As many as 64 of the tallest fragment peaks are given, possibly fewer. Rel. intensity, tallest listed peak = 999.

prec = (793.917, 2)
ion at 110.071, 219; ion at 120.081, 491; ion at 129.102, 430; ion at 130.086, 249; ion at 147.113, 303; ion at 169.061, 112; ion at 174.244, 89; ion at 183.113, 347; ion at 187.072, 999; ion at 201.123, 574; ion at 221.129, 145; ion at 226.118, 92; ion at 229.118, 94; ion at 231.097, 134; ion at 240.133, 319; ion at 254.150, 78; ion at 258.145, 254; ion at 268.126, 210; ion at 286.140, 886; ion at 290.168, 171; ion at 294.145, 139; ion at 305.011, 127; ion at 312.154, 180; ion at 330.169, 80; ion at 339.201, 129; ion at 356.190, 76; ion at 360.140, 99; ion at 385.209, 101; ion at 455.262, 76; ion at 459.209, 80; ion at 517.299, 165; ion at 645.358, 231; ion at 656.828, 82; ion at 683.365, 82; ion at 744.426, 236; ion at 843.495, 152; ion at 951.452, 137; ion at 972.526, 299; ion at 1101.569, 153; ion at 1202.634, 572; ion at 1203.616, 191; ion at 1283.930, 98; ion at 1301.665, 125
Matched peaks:
- y1 +K, 147.113
- y2 +E(me), 290.168
- y4 +NI, 517.299
- y5 +Q, 645.358
- y6 +V, 744.426
- y7 +V, 843.495
- y10 +TEE, 1202.634
- b2 +EG, 187.072
- b3 +V, 286.140
- b4 +V, 385.209
- y1-H2O, 129.102
- y1-NH3, 130.086
- b2-H2O, 169.061
- b3-H2O, 268.126
- a3, 258.145
- internal VT-H2O, 183.113
- internal VT, 201.123
- internal EV, 229.118
- internal TE, 231.097
- internal VTE-H2O, 312.154
- internal VTE, 330.169
- internal QNI, 356.190
- internal TEE, 360.140
- internal VQNI, 455.262
- internal VTEE, 459.209
Rank 1: EGVVTEEVVQNIE(me)K [fairly confident, 85%]
Modifications: methylation on E13
Elemental formula: C68H115N17O26
Calculated monoisotopic mass: 1585.8199 Da
Share of listed intensity explained: 69%
Cleavages seen: 9 of 13
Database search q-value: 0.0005
Protein match: 2-oxoglutarate dehydrogenase E1 component (odhA, P23129)
Location: 499-512
Residues the ladder does not order: E1-G2, T5-E7, N11-I12

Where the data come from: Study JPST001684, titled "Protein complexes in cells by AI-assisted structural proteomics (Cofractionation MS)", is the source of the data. The sample was prepared from Bacillus subtilis subsp. subtilis str. 168. The sample: strain: 168. Protein cleavage by trypsin. Instrument = Q Exactive.